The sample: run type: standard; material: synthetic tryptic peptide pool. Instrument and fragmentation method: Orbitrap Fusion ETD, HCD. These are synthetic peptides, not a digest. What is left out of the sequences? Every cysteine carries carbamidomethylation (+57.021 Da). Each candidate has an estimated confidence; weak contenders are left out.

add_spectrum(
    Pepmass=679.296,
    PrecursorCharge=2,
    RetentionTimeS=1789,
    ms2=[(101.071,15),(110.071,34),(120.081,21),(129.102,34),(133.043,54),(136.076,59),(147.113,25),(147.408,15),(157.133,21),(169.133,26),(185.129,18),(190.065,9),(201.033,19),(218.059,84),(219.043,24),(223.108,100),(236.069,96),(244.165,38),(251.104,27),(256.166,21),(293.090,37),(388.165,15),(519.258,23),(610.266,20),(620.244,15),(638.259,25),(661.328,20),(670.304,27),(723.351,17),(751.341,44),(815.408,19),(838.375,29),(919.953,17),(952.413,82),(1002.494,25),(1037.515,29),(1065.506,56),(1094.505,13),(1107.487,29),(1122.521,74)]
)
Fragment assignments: 110.071 H immonium, 133.043 C(cam) immonium, 136.076 Y immonium, 218.059 y2-H2O, 223.108 a2, 236.069 y2, 251.104 b2, 293.090 y3, 388.165 y4-H2O, 610.266 a5, 620.244 b5-H2O, 638.259 b5, 723.351 a6, 751.341 b6, 838.375 b7, 952.413 b9, 1037.515 a10, 1065.506 b10, 1107.487 y11, 1122.521 b11
Matches: {"SYYSHLSGGLGCG": "99%"}
Chemical formula: C58H84N16O20S | Intensity explained: 68% | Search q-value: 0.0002 | Precursor neutral mass: 1356.577 Da | Order taken from the database: S1-Y2, Y3-H5, C12-G13